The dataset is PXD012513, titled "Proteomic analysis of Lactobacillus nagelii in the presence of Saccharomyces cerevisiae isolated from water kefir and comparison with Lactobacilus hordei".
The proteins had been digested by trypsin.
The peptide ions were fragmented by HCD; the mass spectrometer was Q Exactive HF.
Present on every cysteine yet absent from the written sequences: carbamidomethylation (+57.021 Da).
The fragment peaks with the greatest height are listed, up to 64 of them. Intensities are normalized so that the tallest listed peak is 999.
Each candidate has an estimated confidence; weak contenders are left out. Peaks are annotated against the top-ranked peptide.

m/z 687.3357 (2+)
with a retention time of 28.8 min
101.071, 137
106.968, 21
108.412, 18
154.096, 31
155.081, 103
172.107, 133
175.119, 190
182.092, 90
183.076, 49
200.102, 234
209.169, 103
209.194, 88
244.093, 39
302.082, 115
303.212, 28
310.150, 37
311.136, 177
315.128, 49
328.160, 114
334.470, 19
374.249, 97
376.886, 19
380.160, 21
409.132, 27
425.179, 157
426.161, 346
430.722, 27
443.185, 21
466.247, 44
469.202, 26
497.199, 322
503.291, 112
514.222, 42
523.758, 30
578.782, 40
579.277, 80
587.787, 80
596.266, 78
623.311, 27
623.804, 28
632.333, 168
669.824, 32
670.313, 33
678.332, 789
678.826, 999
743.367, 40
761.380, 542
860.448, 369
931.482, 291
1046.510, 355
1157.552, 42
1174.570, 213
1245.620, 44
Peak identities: 678.83 (prec-NH3 2+) | 678.33 (prec-H2O 2+) | 761.38 (y6) | 860.45 (y7) | 1046.51 (y9) | 426.16 (b4-NH3) | 497.20 (b5-NH3) | 931.48 (y8) | 200.10 (b2) | 1174.57 (y10) | 175.12 (y1) | 311.14 (b3-NH3) | 632.33 (y5) | 425.18 (b4-H2O) | 101.07 (a1) | 172.11 (a2) | 328.16 (b3) | 503.29 (y4) | 374.25 (y3) | 182.09 (b2-H2O) | 579.28 (y10-NH3 2+) | 587.79 (y10 2+) | 596.27 (b6-NH3) | 315.13 (int. AQD) | 183.08 (b2-NH3) | 1245.62 (y11) | 466.25 (y8 2+) | 1157.55 (y10-NH3) | 514.22 (b5) | 578.78 (y10-H2O 2+) | 743.37 (y6-H2O) | 244.09 (int. QD) | 310.15 (b3-H2O) | 523.76 (y9 2+) | 303.21 (y2) | 430.72 (y7 2+) | 623.31 (y11 2+) | 443.19 (b4)
Best hit: QAQDAVEEEAKR
Estimated probability: 0.99
Competing matches: n/a
Modified residues: none; Molecular formula: C55H92N18O23; Calculated mass: 1372.6583 Da; Intensity explained: 91%; Cleavages seen: 11 of 11; Protein: Small ribosomal subunit protein uS2 (rpsB, A0A3Q8CAP0); Protein's organism: Liquorilactobacillus hordei; Neutral mass: 1372.657 Da; Stretches of unproven order: none